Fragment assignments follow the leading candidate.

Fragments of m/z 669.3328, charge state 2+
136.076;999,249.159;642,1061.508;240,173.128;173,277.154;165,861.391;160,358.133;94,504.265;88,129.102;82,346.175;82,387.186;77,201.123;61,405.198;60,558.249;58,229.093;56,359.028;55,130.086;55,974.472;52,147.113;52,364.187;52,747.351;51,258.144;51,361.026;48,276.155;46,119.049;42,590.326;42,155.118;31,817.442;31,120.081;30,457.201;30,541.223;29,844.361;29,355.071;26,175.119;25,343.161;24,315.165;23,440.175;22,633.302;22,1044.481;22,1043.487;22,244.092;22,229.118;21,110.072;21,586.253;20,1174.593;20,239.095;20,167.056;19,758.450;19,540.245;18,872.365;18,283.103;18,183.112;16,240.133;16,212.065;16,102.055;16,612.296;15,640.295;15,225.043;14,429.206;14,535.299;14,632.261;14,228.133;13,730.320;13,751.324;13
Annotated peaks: imm Y = 136.076, a2 = 249.159, y9 = 1061.508, int. LS-CO = 173.128, b2 = 277.154, y7 = 861.391, int. NNE = 358.133, y4 = 504.265, y1-H2O = 129.102, b3-H2O = 346.175, y3-H2O = 387.186, int. LS = 201.123, y3 = 405.198, int. NN = 229.093, y1-NH3 = 130.086, y8 = 974.472, y1 = 147.113, b3 = 364.187, y6 = 747.351, y2-H2O = 258.144, y2 = 276.155, int. NNEV = 457.201, y7-NH3 = 844.361, int. NEV = 343.161, int. SIN = 315.165, y5 = 633.302, int. NE = 244.092, int. EV = 229.118, y10 = 1174.593, int. LS-H2O = 183.112, imm E = 102.055, int. SINN = 429.206, int. IN = 228.133, y6-NH3 = 730.320
Best hit: YLSINNEVEEK (confidence 99%)
Precursor mass error: -0.0 ppm | Backbone bonds with an ion: 10 of 10 | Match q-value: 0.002 | Taxon: Canis lupus | Observed mass: 1336.651 Da | Residues whose order the peaks leave open: none

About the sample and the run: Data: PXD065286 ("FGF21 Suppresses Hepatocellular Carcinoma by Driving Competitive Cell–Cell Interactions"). Species of origin: Canis lupus familiaris. Sample conditions: strain: MDCK; material: cells; genotype: FLAG-tagged ASK1 stable expression with tetracycline-inducible Scrib shRNA; extract: biotin switch, anti-FLAG immunoprecipitation of ASK1, trypsin digest. The digest was prepared with trypsin. Instrument for these spectra: Q Exactive.